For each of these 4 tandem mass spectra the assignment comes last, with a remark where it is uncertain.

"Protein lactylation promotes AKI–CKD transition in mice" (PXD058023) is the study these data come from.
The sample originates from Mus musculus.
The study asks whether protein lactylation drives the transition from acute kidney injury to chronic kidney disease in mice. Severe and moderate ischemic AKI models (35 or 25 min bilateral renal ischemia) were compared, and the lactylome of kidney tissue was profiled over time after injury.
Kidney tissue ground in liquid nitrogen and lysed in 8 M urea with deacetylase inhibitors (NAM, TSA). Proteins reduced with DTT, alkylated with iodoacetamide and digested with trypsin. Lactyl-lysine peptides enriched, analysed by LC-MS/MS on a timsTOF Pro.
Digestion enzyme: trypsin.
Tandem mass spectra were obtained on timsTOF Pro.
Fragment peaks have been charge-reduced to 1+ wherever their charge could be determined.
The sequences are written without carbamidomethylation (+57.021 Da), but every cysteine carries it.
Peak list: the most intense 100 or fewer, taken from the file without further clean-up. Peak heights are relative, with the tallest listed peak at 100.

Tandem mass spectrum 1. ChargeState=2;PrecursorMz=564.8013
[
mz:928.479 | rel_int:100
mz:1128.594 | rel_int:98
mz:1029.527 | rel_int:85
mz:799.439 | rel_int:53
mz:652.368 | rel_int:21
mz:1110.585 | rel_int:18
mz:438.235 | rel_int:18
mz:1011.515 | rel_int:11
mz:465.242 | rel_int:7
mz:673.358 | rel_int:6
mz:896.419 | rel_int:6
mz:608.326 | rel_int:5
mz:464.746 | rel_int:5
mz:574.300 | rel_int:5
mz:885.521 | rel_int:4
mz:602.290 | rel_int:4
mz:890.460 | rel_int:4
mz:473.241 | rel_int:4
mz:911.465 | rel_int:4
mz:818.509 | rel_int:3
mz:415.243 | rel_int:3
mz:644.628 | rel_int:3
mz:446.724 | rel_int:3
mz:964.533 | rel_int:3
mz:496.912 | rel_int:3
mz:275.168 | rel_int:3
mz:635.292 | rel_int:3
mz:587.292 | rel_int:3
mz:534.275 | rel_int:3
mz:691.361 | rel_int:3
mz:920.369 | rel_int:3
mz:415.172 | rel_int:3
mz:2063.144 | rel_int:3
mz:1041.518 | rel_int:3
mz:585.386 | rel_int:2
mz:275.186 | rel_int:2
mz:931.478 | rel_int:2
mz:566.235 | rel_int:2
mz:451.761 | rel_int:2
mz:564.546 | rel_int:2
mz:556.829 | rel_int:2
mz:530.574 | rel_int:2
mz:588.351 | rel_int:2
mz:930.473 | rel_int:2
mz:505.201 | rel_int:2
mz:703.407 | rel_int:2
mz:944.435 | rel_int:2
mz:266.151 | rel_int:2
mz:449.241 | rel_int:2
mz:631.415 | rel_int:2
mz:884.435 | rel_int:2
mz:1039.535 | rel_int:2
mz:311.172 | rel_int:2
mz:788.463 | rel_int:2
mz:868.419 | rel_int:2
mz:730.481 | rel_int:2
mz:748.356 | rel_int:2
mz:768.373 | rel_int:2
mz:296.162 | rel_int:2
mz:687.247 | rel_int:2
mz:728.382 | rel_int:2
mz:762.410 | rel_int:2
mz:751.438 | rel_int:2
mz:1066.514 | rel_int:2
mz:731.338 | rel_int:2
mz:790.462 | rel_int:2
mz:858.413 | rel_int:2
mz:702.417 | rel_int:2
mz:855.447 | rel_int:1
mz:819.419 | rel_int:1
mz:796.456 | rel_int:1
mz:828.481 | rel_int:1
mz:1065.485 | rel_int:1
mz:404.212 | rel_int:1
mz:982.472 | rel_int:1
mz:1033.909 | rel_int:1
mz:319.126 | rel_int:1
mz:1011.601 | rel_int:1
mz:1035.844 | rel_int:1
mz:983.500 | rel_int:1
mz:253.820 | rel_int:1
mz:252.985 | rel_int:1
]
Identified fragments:
275.168 → y3+ +GAK
438.235 → y4+ +Y
652.368 → y5+ +K[hydroxyisobutyryl]
799.439 → y6+ +F
928.479 → y7+ +E
464.746 → y7++
1029.527 → y8+ +T
691.361 → b5+
911.465 → b7+ +YG
982.472 → b8+ +A
1011.515 → y8-H2O+
673.358 → b5-H2O+
1128.594 → prec+
Leading candidate: VTEFK[hydroxyisobutyryl]YGAK (confidence 0.90)
Calculated monoisotopic mass: 1127.5863 Da
Mass error: +1.6 ppm
Backbone bonds with an ion: 8 of 8
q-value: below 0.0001
Residues whose order the peaks leave open: none

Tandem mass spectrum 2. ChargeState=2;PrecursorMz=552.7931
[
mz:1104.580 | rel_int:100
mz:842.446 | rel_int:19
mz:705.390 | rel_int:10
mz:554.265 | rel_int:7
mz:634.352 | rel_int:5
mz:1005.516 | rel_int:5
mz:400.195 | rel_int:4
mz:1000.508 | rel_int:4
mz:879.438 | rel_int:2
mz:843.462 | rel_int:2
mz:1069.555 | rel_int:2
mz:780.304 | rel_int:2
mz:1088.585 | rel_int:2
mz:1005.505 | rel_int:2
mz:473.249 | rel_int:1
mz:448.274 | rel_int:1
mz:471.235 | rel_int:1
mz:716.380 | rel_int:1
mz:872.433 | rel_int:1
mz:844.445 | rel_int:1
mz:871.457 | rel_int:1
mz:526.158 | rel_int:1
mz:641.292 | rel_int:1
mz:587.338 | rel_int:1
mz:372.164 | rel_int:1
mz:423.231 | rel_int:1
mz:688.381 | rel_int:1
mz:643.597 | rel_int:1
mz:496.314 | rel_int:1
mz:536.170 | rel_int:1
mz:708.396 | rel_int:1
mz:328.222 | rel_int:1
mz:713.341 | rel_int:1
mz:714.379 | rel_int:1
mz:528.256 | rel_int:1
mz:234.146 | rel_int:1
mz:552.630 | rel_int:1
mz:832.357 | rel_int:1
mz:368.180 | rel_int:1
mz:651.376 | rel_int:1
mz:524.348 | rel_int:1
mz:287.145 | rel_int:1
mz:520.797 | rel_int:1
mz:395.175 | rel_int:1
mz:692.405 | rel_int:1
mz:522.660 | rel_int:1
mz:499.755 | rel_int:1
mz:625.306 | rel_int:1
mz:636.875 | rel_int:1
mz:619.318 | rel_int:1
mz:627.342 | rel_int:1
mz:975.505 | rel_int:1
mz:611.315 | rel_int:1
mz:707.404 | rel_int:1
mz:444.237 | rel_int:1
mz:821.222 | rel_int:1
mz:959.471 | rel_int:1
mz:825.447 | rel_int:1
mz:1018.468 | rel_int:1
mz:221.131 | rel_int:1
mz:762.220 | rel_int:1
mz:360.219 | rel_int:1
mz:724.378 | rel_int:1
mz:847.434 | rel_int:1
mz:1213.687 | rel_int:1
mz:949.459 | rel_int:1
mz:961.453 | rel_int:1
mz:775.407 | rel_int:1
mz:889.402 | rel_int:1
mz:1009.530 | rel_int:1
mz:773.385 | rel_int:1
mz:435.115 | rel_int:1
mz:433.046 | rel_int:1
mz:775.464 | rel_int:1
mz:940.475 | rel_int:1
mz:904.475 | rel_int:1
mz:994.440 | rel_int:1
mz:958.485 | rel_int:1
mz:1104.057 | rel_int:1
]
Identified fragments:
234.146 → y2+ +SK
448.274 → y3+ +K[hydroxyisobutyryl]
634.352 → y4+ +W
705.390 → y5+ +A
842.446 → y6+ +H
1005.516 → y7+ +Y
400.195 → b3+ +VYH
471.235 → b4+ +A
1104.580 → prec+
372.164 → int. YHA
Leading candidate: VYHAWK[hydroxyisobutyryl]SK (confidence 0.85); something else (confidence 0.15)
Calculated monoisotopic mass: 1103.5764 Da
Mass error: -4.3 ppm
Backbone bonds with an ion: 6 of 7
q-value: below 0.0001
From protein: Unconventional myosin-VI (Myo6, Q64331)
Taxon: Mus musculus
Residues whose order the peaks leave open: S7-K8

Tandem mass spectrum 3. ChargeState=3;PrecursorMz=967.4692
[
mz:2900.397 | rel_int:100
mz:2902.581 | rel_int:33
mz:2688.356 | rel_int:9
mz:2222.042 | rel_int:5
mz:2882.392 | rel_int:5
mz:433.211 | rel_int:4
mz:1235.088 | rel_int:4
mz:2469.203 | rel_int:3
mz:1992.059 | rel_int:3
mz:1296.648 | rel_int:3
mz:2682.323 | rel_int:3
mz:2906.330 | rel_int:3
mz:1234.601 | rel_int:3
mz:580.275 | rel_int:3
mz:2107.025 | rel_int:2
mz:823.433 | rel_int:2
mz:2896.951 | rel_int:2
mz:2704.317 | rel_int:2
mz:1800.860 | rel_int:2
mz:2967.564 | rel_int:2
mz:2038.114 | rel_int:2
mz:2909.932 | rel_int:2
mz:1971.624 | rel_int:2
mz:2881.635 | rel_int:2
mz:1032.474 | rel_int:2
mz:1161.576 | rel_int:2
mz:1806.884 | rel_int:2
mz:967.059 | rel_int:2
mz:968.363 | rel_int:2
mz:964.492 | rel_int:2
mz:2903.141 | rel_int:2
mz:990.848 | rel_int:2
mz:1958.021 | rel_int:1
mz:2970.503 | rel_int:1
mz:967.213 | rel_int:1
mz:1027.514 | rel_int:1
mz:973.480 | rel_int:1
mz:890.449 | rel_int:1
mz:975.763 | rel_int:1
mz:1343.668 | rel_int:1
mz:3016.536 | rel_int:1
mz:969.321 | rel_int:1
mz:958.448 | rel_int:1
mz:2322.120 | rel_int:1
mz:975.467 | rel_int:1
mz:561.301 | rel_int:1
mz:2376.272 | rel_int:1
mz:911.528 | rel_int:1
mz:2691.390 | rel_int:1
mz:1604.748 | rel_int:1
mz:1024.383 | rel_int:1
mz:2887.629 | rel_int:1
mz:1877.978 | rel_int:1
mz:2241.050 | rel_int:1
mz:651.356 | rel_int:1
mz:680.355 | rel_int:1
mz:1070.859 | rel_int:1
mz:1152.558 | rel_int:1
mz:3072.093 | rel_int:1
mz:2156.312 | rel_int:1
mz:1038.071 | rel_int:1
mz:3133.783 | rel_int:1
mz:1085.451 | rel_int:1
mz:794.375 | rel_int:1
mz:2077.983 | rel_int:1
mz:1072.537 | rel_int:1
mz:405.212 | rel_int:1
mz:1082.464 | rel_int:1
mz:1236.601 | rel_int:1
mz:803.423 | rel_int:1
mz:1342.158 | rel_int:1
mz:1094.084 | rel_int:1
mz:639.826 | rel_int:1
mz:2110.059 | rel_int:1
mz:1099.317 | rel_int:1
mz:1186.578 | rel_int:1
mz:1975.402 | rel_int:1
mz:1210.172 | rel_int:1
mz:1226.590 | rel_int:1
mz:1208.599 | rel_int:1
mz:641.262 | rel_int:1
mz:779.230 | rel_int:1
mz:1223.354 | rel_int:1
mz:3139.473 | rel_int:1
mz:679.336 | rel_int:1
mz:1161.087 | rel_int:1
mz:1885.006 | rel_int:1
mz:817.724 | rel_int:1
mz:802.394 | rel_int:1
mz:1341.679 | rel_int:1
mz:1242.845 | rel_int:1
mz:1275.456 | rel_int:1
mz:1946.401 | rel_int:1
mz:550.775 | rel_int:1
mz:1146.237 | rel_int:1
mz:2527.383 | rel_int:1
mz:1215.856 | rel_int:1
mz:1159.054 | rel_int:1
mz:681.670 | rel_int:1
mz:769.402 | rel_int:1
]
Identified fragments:
561.301 → y5+
823.433 → y7+ +YV
550.775 → y9++ +NY
1296.648 → y11+ +PV
2107.025 → y19+
2222.042 → y20+ +D
1161.087 → y21++ +V
1234.601 → y22++ +F
2682.323 → y23+ +K[hydroxyisobutyryl]
1341.679 → y23++
433.211 → b3+ +SMK[hydroxyisobutyryl]
580.275 → b4+ +F
679.336 → b5+ +V
794.375 → b6+ +D
964.492 → b8+ +GL
1208.599 → b10+ +MI
1604.748 → b14+
1800.860 → b16+ +PV
2077.983 → b18+ +NY
2241.050 → b19+ +Y
639.826 → y11-H2O++
1152.558 → y21-NH3++
2322.120 → b20-H2O+
405.212 → a3+
651.356 → a5+
2900.397 → prec+
Leading candidate: SMK[hydroxyisobutyryl]FVDGLMIHSGDPVNYYVDTAVR (confidence 0.40); something else (confidence 0.60)

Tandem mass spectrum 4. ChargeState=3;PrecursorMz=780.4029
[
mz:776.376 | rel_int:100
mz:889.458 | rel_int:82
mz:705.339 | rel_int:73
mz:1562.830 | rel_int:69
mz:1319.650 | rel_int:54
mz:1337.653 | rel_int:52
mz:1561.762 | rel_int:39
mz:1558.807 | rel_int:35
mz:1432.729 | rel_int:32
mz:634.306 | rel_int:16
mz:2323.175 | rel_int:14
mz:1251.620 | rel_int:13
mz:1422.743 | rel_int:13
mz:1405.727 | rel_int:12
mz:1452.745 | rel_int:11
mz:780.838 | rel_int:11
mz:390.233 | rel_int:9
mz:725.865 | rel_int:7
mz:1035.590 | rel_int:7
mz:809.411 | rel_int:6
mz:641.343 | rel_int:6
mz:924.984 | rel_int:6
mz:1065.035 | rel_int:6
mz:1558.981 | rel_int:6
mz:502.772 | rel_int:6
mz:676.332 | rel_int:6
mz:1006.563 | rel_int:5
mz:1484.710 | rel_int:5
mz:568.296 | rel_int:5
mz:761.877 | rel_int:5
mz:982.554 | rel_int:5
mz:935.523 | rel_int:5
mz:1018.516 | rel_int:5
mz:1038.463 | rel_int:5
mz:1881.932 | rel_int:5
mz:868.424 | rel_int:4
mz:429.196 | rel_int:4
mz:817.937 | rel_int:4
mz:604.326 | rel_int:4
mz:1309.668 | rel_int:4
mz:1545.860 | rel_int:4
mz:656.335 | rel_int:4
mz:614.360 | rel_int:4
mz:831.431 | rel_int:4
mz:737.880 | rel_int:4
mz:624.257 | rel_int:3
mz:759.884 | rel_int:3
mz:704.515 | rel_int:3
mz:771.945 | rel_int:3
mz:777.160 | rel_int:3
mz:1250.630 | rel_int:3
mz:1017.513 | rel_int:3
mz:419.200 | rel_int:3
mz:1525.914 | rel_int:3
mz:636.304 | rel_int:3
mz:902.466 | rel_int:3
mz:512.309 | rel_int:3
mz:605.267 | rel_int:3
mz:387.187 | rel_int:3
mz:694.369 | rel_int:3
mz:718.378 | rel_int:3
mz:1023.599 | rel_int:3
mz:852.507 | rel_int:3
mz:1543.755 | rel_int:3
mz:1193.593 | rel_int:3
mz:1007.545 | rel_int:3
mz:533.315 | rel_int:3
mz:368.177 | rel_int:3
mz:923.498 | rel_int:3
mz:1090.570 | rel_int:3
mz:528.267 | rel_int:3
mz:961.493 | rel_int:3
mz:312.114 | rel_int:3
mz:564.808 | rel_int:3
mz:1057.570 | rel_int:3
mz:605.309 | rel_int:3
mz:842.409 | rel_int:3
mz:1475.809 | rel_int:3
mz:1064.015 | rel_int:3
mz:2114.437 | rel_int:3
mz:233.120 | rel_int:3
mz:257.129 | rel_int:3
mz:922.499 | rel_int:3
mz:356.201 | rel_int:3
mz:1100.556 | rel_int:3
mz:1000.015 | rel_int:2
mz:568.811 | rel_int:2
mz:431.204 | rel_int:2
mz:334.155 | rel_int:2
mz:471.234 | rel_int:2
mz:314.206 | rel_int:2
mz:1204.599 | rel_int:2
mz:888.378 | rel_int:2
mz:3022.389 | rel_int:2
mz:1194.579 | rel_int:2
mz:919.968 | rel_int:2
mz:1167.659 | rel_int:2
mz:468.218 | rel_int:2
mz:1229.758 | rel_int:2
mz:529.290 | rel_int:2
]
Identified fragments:
390.233 → y4+
634.306 → y6+ +DE
705.339 → y7+ +A
776.376 → y8+ +A
889.458 → y9+ +L
1204.599 → y12+ +DSL
1064.015 → y19++
471.234 → b4+
935.523 → b7+ +LHK[hydroxyisobutyryl]
1006.563 → b8+ +A
568.296 → b9++ +E
1250.630 → b10+ +D
1337.653 → b11+ +S
725.865 → b12++ +L
817.937 → b14++ +LA
1319.650 → b11-H2O+
1432.729 → b12-H2O+
809.411 → b14-NH3++
902.466 → b16-NH3++
1017.513 → b18-NH3++
314.206 → a3+
Leading candidate: VLEELHK[hydroxyisobutyryl]AEDSLLAADETAAK (confidence 0.90)
Calculated monoisotopic mass: 2338.1904 Da
Mass error: -1.5 ppm
Backbone bonds with an ion: 12 of 20
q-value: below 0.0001
From protein: Tropomyosin 1, alpha (Tpm1, F8WID5)
Taxon: Mus musculus
Residues whose order the peaks leave open: V1-L2, L5-K7, D16-E17, T18-K21